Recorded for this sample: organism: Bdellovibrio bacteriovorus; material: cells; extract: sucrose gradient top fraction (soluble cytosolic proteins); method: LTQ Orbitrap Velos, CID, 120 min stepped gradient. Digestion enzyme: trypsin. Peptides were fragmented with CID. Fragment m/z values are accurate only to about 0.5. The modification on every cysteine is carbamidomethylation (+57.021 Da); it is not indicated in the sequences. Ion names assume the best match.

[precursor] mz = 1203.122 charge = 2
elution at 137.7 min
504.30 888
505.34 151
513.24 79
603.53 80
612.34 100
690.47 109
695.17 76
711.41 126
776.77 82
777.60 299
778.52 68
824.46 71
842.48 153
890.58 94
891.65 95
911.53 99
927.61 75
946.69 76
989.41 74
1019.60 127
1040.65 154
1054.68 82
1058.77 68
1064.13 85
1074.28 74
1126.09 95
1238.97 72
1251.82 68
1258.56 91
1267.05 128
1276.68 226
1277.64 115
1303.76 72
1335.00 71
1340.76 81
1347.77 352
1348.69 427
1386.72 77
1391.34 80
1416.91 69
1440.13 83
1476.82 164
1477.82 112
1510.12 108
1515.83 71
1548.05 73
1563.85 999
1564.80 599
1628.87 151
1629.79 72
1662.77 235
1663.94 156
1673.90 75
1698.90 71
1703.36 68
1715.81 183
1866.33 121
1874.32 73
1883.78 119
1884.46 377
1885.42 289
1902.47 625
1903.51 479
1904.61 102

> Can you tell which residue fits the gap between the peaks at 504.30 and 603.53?
They sit 99.23 apart, and that matches valine (V) (residue mass 99.07).

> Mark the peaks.
504.30	y4
505.34	y4 13C
603.53	y5
690.47	y6
777.60	y7
778.52	y7 13C
824.46	b8-H2O
842.48	b8
890.58	y8
911.53	b9-H2O
1019.60	y9
1040.65	b10-H2O
1276.68	y11
1277.64	y11 13C
1347.77	y12
1386.72	b13
1476.82	y13
1477.82	y13 13C
1515.83	b14
1563.85	y14
1564.80	y14 13C
1628.87	b15
1629.79	b15 13C
1662.77	y15
1663.94	y15 13C
1698.90	b16-NH3
1715.81	b16

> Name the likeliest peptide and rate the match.
* VLSEAGWVSEAQEELSSVPFLK (prob. 99%)

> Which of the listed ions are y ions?
y4, y5, y6, y7, y8, y9, y11, y12, y13, y14 and y15.